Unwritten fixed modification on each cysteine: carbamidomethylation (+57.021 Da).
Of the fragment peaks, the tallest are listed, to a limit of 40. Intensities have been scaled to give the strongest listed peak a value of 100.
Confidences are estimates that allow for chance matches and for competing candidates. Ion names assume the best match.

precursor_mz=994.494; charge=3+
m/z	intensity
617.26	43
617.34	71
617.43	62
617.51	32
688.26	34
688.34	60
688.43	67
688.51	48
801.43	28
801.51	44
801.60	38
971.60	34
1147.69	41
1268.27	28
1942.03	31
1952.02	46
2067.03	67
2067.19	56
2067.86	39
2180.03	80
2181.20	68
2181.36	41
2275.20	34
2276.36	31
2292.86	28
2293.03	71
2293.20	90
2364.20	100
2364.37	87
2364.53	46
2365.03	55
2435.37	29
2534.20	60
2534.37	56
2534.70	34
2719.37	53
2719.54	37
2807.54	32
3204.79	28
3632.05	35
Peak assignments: 617.34: y6, 688.43: y7, 801.51: y8, 971.60: y10, 2435.37: y25, 1147.69: b23(2+), 1268.27: b26(2+), 2807.54: b29
Shortlist:
#1 NLFTAGQIN[Deamidated]GTSGYEEAAGQGLIAGINASR (prob. 25%)
#2 NLFTAGQINGTSGYEEAAGQ[Deamidated]GLIAGINASR (prob. 10%)
#3 N[Deamidated]LFTAGQINGTSGYEEAAGQGLIAGINASR (prob. 5%)
#4 NLFTAGQ[Deamidated]INGTSGYEEAAGQGLIAGINASR (prob. 5%)
The site of the modification is ambiguous.
Observed mass: 2980.460 Da

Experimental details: Organisms in this study: Mycoplasmoides genitalium G37 and Mycoplasma mycoides subsp. capri str. GM12. Conditions of this sample: strain: JCVI-Syn3A; material: membrane-enriched cell fraction; genotype: synthetic minimal genome; medium: SP4 medium with 3 mg/mL maltose; time: stationary phase; extract: trypsin/Lys-C digest, C18 cleanup. The enzyme used for digestion was trypsin. Mass spectrometer used: LTQ Orbitrap Velos Pro. Low-resolution MS/MS; allow 0.5 m/z on fragment masses.